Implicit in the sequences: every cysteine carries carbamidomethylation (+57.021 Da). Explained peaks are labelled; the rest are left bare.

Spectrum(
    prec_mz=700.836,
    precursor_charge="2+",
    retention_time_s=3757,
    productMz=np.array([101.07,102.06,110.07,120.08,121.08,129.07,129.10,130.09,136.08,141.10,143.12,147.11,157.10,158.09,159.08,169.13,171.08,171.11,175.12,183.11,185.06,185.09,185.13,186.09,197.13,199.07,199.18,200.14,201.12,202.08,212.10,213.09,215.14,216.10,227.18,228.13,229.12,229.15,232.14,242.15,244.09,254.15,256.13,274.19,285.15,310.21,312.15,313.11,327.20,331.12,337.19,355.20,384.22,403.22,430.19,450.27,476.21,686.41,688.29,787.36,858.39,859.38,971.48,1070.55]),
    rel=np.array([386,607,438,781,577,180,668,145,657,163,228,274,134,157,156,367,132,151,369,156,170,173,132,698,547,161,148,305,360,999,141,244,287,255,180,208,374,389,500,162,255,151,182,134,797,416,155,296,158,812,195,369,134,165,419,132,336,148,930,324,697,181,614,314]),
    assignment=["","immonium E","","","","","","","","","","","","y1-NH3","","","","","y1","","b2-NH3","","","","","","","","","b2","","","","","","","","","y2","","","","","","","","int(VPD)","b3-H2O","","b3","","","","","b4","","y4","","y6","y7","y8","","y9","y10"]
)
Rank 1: NSEVIAVPDEDGR (prob. 0.99)
Chemical formula: C57H93N17O24
Share of listed intensity explained: 36%
From protein: Chromodomain-helicase-DNA-binding protein 4a isoform X1 (chd4a, A0A8M9PRM2)
Species: Danio rerio
Precursor neutral mass: 1399.657 Da
Order taken from the database: N1-S2, P8-D9, E10-D11

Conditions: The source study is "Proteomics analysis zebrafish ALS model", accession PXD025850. Sampled organism(s): Danio rerio. Experimental condition: material: whole larvae; time: 6 days post fertilization. Enzyme: trypsin. Instrument for these spectra: Q Exactive.